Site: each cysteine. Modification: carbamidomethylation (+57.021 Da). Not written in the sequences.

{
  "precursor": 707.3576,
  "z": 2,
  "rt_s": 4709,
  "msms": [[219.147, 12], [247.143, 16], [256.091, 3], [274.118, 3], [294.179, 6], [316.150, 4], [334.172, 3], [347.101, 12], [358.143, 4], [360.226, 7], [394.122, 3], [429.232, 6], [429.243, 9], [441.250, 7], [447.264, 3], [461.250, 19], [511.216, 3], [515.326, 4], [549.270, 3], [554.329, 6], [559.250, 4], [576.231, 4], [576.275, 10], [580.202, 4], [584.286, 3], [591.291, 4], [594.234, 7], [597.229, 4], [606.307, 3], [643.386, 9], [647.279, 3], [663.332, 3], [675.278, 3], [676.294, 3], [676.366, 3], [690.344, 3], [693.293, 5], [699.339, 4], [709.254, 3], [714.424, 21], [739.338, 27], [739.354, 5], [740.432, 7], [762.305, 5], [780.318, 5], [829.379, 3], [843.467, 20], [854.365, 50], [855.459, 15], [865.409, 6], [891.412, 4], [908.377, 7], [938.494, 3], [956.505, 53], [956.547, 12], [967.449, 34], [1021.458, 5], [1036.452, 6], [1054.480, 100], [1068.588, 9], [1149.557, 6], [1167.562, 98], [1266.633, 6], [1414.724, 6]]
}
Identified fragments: 219.15 is a2+, 247.14 is b2+, 316.15 is int(SLD), 360.23 is b3+, 394.12 is int(DYD), 429.23 is int(LSLD), 447.26 is b4+, 461.25 is y3+, 559.25 is y4-NH3+, 576.28 is y4+, 580.20 is int(DYDW), 584.29 is y9++, 739.34 is y5+, 854.37 is y6+, 967.45 is y7+, 1054.48 is y8+, 1149.56 is y9-H2O+, 1167.56 is y9+, 1266.63 is y10+
Top hit: FVLSLDYDWQK, probability 99%
Mods: none | Molecular formula: C68H96N14O19 | Monoisotopic mass: 1412.6976 Da | Bonds covered: 8 of 10 | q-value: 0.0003 | Neutral mass: 1412.701 Da

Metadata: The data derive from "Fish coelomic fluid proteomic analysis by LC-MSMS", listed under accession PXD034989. Protease for the digest: trypsin. Tandem mass spectra were obtained on timsTOF Pro.